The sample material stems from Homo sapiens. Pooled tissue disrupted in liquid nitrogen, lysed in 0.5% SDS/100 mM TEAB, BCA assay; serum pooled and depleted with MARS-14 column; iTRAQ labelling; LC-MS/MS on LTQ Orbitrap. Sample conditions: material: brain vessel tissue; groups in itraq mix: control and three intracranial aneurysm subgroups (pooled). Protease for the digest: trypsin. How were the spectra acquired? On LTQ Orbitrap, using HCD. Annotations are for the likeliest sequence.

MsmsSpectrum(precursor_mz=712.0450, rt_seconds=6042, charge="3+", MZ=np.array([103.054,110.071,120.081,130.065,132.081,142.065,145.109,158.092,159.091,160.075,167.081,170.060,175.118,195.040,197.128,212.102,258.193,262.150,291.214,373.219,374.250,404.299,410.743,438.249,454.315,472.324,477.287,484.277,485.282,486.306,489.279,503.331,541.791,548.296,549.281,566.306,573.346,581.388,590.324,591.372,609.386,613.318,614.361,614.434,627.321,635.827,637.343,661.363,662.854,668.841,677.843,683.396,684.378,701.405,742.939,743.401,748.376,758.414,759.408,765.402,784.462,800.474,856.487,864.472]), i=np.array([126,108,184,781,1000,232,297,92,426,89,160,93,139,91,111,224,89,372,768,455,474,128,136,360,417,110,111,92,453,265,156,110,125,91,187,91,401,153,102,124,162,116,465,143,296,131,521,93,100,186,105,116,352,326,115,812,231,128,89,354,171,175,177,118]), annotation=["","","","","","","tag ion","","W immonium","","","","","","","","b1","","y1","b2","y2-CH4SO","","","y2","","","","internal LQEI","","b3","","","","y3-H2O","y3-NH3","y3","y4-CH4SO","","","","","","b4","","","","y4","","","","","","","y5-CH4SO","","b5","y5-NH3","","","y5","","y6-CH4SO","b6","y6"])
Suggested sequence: [+144.1021]-LDLQEINNWVQAQM[+15.9949]K[+144.1021] [99%]
Calculated mass: 2133.1132 Da
Precursor mass error: -0.0 ppm
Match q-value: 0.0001
Protein: Pigment epithelium-derived factor (SERPINF1, P36955)
Residues: 175-189
Organism: Homo sapiens
Order taken from the database: N7-W9